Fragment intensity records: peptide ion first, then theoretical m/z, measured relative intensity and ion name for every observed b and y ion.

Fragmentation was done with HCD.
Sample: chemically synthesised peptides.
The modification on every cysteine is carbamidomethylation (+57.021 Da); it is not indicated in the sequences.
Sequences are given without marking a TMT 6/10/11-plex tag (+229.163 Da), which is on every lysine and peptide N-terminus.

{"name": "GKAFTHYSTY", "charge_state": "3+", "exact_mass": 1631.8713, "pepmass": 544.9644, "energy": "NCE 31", "mz_array": [182.081, 283.129, 431.781, 482.305, 550.834, 632.366, 675.882, 963.603], "intensity_array": [10, 9, 6, 48, 100, 14, 10, 5], "label": ["y1", "y2", "b4^2", "b5^2", "b6^2", "b7^2", "b8^2", "b5"]}

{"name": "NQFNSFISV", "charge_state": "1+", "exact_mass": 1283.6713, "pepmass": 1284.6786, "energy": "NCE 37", "mz_array": [344.213, 472.272, 619.340, 733.383, 820.415, 967.484, 1080.568], "intensity_array": [93, 100, 47, 70, 61, 34, 7], "label": ["b1", "b2", "b3", "b4", "b5", "b6", "b7"]}

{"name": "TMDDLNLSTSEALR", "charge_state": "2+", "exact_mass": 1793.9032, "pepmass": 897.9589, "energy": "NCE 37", "mz_array": [175.119, 288.203, 331.218, 359.240, 462.258, 488.283, 575.315, 577.285, 676.362, 692.312, 763.394, 805.396, 876.479, 919.439, 990.521, 1032.523, 1103.605, 1119.555, 1218.632, 1220.603, 1307.635, 1333.659, 1436.678, 1464.700, 1507.715], "intensity_array": [79, 9, 45, 38, 15, 8, 9, 58, 9, 100, 19, 28, 25, 62, 15, 21, 60, 9, 38, 8, 2, 11, 6, 13, 4], "label": ["y1", "y2", "b1", "y3", "b2", "y4", "y5", "b3", "y6", "b4", "y7", "b5", "y8", "b6", "y9", "b7", "y10", "b8", "y11", "b9", "b10", "y12", "b11", "y13", "b12"]}